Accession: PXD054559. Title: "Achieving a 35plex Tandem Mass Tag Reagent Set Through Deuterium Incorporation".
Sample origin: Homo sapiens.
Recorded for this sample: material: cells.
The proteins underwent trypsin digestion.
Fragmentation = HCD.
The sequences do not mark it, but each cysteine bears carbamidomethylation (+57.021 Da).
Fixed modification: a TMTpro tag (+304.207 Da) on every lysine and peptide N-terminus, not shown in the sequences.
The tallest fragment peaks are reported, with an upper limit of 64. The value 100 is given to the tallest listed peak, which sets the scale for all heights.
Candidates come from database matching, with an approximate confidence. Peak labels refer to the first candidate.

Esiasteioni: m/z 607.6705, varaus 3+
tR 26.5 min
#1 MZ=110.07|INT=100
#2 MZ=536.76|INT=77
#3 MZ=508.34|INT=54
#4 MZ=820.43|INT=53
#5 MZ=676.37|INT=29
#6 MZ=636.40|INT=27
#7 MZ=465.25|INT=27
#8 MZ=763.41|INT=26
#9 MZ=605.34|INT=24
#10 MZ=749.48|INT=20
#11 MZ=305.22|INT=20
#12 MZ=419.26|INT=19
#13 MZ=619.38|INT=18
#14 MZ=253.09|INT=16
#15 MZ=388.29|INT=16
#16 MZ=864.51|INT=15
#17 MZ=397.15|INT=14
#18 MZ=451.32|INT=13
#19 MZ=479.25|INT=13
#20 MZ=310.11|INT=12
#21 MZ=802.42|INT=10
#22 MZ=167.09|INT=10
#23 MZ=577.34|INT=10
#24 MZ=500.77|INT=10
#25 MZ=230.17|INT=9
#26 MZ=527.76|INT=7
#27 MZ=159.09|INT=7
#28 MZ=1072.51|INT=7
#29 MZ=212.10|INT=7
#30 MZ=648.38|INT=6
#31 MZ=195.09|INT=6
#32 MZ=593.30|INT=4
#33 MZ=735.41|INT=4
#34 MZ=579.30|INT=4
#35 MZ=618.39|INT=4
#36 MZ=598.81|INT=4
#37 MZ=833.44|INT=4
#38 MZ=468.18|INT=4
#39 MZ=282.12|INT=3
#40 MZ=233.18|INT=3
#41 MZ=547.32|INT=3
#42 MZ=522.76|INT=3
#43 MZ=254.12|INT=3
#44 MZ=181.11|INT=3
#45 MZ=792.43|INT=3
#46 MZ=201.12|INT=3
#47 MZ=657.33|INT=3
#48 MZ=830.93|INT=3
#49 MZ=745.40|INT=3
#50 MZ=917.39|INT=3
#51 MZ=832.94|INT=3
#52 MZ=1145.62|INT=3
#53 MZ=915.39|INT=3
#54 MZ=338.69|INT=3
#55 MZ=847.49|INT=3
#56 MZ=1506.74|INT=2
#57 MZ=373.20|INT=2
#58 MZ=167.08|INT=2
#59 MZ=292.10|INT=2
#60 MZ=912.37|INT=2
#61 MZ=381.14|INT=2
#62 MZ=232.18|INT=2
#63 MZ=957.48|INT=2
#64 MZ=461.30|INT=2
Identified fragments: 110.07 = imm. H | 159.09 = imm. W | 167.09 = internal GH-CO | 195.09 = internal GH | 253.09 = internal HD | 282.12 = internal SGH | 305.22 = intact tag | 310.11 = internal GHD | 397.15 = internal SGHD | 419.26 = b1 | 451.32 = y1 | 479.25 = b6^2 | 508.34 = y2 | 527.76 = b7-H2O^2 | 536.76 = b7^2 | 577.34 = a2 | 593.30 = b8^2 | 605.34 = b2 | 618.39 = y3-H2O | 619.38 = y3-NH3 | 636.40 = y3 | 648.38 = a3 | 657.33 = b9^2 | 676.37 = b3 | 735.41 = a4 | 745.40 = b4-H2O | 749.48 = y4 | 763.41 = b4 | 792.43 = a5 | 802.42 = b5-H2O | 820.43 = b5 | 847.49 = y5-NH3 | 864.51 = y5 | 957.48 = b6 | 1072.51 = b7 | 1145.62 = y8
Interpretation: NWASGHDLQGK (prob. 99%)
Mass error: +3.9 ppm; Bond coverage: 10 of 10; Neutral mass: 1819.990 Da; Order not fixed by the main ion series: none